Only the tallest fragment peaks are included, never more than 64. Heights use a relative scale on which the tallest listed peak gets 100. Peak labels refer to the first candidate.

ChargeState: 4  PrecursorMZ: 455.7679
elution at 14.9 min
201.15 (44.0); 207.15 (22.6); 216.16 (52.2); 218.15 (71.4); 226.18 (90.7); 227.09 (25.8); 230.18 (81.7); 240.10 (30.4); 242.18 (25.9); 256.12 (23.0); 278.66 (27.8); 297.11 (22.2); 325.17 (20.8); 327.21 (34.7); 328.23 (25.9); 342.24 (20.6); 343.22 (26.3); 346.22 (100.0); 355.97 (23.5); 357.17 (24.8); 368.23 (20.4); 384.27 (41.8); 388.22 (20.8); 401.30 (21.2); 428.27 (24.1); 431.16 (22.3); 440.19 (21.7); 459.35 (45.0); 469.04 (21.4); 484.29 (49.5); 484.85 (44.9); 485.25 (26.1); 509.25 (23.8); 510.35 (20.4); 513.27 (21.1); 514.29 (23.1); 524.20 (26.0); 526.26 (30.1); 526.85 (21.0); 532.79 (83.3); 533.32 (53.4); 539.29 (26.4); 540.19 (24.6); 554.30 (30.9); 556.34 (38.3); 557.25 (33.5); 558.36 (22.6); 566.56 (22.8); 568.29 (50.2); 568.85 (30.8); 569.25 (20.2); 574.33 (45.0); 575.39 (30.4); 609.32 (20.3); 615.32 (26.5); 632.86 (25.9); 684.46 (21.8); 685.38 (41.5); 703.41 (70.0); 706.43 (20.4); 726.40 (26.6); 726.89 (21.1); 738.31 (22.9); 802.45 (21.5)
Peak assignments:
y3 428.27
y5 556.34
y9^2+ 484.29
y10^2+ 532.79
y11^2+ 568.29
y14^2+ 726.40
b3 256.12
b7 685.38
b7^2+ 343.22
b6-18 or y5-17 539.29
b13^2+ or y12^2+ 632.86
Leading candidate: ALAITSKAPPAKDGAPRR
P(correct): 0.99
Theoretical neutral mass: 1819.0428 Da; Precursor error: -0.2 ppm; Share of listed intensity explained: 19%; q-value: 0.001; Source protein: RNA polymerase-associated protein RTF1 homolog (RTF1, Q92541); Location: 679-696; Neutral mass: 1819.042 Da

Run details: The sample derives from Homo sapiens. Experimental condition: strain: HEK293A; material: cells; genotype: co-transfected NTD-RRP1B and CTD-PP1g split TurboID; treatment: biotin labeling; time: 4 h biotin labeling; extract: streptavidin affinity purification, on-bead digestion. Proteolytic enzyme: trypsin. Peptides were fragmented with HCD and the spectra were recorded on LTQ Orbitrap. The fragment scans are low resolution (about ±0.5 m/z).